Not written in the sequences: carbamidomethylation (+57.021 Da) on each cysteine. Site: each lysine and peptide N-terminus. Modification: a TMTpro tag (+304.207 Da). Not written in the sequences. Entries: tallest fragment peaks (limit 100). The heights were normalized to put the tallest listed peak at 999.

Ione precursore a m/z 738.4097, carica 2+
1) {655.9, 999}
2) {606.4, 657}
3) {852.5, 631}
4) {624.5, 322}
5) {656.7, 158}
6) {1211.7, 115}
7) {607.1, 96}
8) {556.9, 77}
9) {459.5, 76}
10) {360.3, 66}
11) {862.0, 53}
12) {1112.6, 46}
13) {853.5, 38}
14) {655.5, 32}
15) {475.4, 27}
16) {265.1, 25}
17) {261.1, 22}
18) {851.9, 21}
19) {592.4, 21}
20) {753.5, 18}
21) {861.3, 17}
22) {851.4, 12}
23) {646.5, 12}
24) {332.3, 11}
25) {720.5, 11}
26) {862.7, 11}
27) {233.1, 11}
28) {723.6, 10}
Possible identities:
1) TAEFVPYVVF, 0.99
Modifications: only the fixed ones
Precursor mass error: +1.1 ppm
Cleavages seen: 5 of 9
Peptide ends: one end was not made by the enzyme
Ions assigned: {"y2": 265.1, "b2-H2O": 459.5, "b3": 606.4, "y5": 624.5, "b4": 753.5, "b5": 852.5, "b5 13C": 853.5, "b7": 1112.6, "b8": 1211.7}

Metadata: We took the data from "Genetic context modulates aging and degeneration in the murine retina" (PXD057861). Sample organism: Mus musculus. Experimental condition: material: retina; mixed conditions: nine mouse strains at 4, 12 and 18 months, both sexes, plus pooled carrier channel. The proteins had been digested by trypsin. Fragment spectra were generated by CID and measured on Orbitrap Eclipse. MS2 resolution: low (0.5 m/z tolerance).